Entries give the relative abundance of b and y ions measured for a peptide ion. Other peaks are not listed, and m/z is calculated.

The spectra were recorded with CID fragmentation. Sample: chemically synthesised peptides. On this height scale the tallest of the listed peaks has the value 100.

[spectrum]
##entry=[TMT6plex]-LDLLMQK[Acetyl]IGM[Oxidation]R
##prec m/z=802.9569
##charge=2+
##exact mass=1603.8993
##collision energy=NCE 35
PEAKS
343.254 (17) b1
379.176 (5) y3
458.281 (100) b2
492.260 (5) y4
557.331 (7) b7^2
571.365 (26) b3
613.873 (1) b8^2
642.383 (2) b9^2
662.365 (5) y5
684.449 (38) b4
790.424 (4) y6
815.490 (18) b5
921.464 (18) y7
943.548 (18) b6
1034.549 (11) y8
1113.654 (24) b7
1147.633 (33) y9
1226.738 (25) b8
1262.660 (13) y10
1283.760 (6) b9
1430.795 (4) b10

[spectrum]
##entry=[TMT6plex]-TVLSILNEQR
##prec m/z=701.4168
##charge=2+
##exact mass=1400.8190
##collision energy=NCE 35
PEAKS
303.178 (88) y2
330.177 (4) y5^2
331.218 (39) b1
386.719 (1) y6^2
430.286 (55) b2
432.220 (5) y3
486.777 (2) y8^2
536.311 (4) y9^2
543.370 (57) b3
546.263 (21) y4
630.402 (58) b4
659.347 (38) y5
743.486 (59) b5
772.431 (22) y6
856.570 (66) b6
859.463 (76) y7
970.613 (35) b7
972.547 (80) y8
1071.616 (73) y9
1099.656 (100) b8
1227.715 (26) b9

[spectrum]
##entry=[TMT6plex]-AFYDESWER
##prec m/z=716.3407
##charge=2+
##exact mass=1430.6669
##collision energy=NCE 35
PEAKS
301.207 (16) b1
448.276 (14) b2
490.241 (3) y3
492.707 (7) y7^2
577.273 (48) y4
611.339 (13) b3
706.315 (77) y5
726.366 (100) b4
821.342 (9) y6
855.409 (39) b5
942.441 (24) b6
984.406 (14) y7
1128.520 (9) b7
1131.474 (23) y8
1257.562 (24) b8

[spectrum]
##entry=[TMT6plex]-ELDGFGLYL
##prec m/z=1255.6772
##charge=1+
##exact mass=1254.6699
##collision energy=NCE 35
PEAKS
359.213 (3) b1
472.297 (7) b2
587.324 (82) b3
644.345 (13) b4
791.414 (31) b5
848.435 (49) b6
897.472 (1) y8
961.519 (100) b7
1124.583 (99) b8

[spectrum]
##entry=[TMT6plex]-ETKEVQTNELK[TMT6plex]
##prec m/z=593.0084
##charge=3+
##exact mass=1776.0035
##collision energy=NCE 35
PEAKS
245.184 (2) y2^2
294.681 (1) b3^2
359.213 (5) b1
366.726 (5) y4^2
376.276 (100) y1
408.737 (6) b5^2
417.250 (11) y5^2
460.260 (4) b2
472.766 (35) b6^2
481.279 (21) y6^2
489.360 (91) y2
523.290 (16) b7^2
530.814 (58) y7^2
580.311 (15) b8^2
588.355 (1) b3
618.402 (42) y3
644.833 (49) b9^2
659.382 (2) y9^2
701.375 (28) b10^2
709.906 (4) y10^2
717.398 (14) b4
732.445 (33) y4
816.466 (33) b5
833.493 (28) y5
944.525 (17) b6
961.552 (16) y6
1045.573 (4) b7